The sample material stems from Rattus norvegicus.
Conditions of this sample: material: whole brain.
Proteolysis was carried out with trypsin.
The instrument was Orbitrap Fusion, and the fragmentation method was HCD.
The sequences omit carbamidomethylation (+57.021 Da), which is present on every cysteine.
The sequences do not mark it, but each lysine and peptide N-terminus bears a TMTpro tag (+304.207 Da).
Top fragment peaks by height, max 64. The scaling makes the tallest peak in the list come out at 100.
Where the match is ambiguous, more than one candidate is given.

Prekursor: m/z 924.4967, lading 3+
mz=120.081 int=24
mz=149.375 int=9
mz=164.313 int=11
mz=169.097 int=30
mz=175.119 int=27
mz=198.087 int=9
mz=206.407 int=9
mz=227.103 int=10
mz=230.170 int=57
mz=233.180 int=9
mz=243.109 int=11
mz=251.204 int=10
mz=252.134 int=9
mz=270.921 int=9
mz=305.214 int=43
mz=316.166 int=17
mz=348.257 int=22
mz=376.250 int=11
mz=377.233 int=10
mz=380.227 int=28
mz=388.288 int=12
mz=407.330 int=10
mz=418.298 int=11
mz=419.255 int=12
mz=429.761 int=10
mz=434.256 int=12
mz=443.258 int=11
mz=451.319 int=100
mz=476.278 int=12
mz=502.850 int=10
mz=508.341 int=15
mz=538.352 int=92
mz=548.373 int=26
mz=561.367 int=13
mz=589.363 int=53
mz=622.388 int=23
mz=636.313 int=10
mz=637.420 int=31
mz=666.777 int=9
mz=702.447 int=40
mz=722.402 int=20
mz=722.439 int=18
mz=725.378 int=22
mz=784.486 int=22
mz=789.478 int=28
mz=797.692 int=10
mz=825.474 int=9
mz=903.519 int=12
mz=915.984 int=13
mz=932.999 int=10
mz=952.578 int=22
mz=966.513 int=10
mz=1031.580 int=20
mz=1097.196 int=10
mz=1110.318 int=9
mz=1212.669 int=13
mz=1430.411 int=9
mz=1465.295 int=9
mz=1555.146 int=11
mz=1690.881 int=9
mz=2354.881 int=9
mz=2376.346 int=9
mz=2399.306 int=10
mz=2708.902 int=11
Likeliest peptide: NGLLSNQLQSSEDEPAFVSK (99%)
Modifications: only the fixed ones
Formula: C108[13C]14H197N27[15N]4O41
Monoisotopic mass: 2770.4634 Da
Error: +1.7 ppm
Intensity explained: 49%
Backbone bonds with an ion: 12 of 19
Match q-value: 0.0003
Measured neutral mass: 2770.468 Da
Order not fixed by the main ion series: L8-E14, P15-A16
Ion assignments: 120.081 (F immonium) | 169.097 (int(PA)) | 227.103 (int(EP)) | 243.109 (int(NQ)) | 305.214 (tag ion) | 316.166 (int(PAF)) | 419.255 (b(1)) | 451.319 (y(1)) | 476.278 (b(2)) | 538.352 (y(2)) | 561.367 (a(3)) | 589.363 (b(3)) | 637.420 (y(3)) | 702.447 (b(4)) | 784.486 (y(4)) | 789.478 (b(5)) | 903.519 (b(6)) | 952.578 (y(6)) | 1031.580 (b(7))